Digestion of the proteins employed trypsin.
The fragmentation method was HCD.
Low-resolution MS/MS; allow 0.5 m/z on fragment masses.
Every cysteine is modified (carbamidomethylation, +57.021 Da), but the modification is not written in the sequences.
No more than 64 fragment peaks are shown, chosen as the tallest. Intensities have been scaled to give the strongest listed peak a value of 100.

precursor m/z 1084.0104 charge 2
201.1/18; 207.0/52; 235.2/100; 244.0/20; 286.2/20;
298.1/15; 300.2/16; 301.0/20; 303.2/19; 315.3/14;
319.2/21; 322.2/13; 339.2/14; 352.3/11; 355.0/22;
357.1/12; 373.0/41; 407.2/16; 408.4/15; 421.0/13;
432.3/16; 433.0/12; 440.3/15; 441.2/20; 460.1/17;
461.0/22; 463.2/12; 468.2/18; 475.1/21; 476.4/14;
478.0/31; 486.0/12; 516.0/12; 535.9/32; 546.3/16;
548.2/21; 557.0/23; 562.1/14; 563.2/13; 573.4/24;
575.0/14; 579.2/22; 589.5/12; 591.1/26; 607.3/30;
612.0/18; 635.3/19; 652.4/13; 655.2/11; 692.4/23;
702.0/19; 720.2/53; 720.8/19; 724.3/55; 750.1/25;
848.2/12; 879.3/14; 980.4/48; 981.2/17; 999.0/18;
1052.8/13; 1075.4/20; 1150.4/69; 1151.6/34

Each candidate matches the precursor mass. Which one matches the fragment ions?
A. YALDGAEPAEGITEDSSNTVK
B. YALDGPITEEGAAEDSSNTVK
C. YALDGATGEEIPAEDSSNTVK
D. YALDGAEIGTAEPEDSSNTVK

Select A (YALDGAEPAEGITEDSSNTVK).

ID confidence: 0.99
Marked peaks:
ion	m/z
a2	207.0
b2	235.2
y4	461.0
b4	463.2
y5	548.2
b6	591.1
y6	635.3
b7	720.2
y14^2	724.3
y7	750.1
y8	879.3
y9	980.4
y9 iso1	981.2
y11	1150.4